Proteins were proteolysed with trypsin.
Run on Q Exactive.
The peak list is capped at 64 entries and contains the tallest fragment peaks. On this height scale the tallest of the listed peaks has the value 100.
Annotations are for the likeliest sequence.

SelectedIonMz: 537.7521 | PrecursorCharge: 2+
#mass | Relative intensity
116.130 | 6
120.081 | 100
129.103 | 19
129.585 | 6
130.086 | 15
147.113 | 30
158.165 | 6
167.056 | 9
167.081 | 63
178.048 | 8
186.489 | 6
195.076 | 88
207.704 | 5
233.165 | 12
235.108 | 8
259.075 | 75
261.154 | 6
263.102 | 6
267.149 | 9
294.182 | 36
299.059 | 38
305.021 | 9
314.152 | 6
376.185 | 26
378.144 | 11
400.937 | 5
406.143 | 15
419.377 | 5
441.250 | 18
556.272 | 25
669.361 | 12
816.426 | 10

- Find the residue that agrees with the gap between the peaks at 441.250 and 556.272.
  The gap amounts to 115.022; the matching residue is aspartate (D) at residue mass 115.027.

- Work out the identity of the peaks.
  - 147.113: y1 +K
- 294.182: y2 +F
- 441.250: y3 +F
- 556.272: y4 +D
- 669.361: y5 +L
- 816.426: y6 +F
- 259.075: b2 +[Gln->pyro-Glu]-QM[Oxidation]
- 406.143: b3 +F
- 129.103: y1-18
- 130.086: y1-17
- 195.076: b2-64
- 378.144: a3
- 235.108: int(DF-28)
- 263.102: int(DF)
- 376.185: int(FLD)
- 120.081: immonium F

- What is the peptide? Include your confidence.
  [Gln->pyro-Glu]-QM[Oxidation]FLDFFK (confidence 0.99)

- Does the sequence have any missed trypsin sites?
  There are none.

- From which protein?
  Alanine--tRNA ligase (alaS, O34526), residues 11 to 18.

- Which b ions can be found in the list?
  b2 and b3.